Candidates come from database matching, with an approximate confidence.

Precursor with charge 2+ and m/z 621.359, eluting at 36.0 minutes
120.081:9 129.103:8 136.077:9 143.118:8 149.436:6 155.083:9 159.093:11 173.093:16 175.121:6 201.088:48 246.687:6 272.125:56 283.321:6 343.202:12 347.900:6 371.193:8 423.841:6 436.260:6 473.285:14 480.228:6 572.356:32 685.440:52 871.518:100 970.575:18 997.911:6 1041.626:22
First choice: AEAVWLVNALR (99%)
Modifications: none | Molecular formula: C57H92N16O15 | Backbone bonds with an ion: 7 of 10 | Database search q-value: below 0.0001 | Neutral mass: 1240.703 Da | Order not shown by the fragments: A1-E2, N8-L10
Peak labels: y1 at 175.121 | y4 at 473.285 | y5 at 572.356 | y6 at 685.440 | y7 at 871.518 | y7++ at 436.260 | y8 at 970.575 | y9 at 1041.626 | b2 at 201.088 | b3 at 272.125 | b4 at 371.193 | a2 at 173.093 | a4 at 343.202 | imm. W at 159.093

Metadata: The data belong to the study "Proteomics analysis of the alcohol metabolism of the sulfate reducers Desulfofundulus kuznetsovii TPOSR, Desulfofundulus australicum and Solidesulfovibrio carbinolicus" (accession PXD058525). Conditions of this sample: material: cells; genotype: wild type; treatment: electron donor: ethanol; dose: 20 mM; medium: sulfate basal medium with cobalt and vitamin B12; time: mid-exponential phase. Protease: trypsin. Acquisition: HCD on Orbitrap Exploris 480.